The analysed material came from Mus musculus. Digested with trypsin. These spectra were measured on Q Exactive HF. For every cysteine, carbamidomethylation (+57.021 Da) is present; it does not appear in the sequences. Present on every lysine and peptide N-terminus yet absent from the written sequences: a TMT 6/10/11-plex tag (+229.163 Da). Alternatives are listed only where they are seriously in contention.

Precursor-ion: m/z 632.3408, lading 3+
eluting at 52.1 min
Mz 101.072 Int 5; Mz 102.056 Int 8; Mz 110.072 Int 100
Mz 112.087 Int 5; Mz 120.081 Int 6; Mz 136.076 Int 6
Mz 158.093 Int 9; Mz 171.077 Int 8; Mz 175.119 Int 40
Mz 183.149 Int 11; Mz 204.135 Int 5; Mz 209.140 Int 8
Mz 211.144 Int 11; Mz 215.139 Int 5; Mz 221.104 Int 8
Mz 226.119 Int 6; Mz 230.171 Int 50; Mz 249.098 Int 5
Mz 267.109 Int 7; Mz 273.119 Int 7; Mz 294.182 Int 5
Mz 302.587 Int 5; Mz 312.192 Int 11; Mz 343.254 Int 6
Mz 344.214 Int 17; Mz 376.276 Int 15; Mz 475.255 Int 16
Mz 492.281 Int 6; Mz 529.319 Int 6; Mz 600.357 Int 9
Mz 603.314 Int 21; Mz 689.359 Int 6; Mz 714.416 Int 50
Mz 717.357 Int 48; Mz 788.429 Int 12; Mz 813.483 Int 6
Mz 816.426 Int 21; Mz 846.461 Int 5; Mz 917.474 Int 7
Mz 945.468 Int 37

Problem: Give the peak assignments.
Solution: 175.119 (y1+), 714.416 (y6+), 813.483 (y7+), 344.214 (b1+), 475.255 (b2+), 603.314 (b3+), 717.357 (b4+), 816.426 (b5+), 945.468 (b6+), 158.093 (y1-NH3+), 273.119 (y2-NH3+), 689.359 (a4+), 788.429 (a5+), 917.474 (a6+), 183.149 (int. PL-CO), 211.144 (int. PL), 215.139 (int. LT), 249.098 (int. EH-H2O), 267.109 (int. EH), 294.182 (int. PLT-H2O), 312.192 (int. PLT), 101.072 (Q immonium), 102.056 (E immonium), 110.072 (H immonium), 112.087 (R-NH3 immonium), 230.171 (tag ion)

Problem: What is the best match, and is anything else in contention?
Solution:
1. NMQNVEHVPLTLDR | 0.99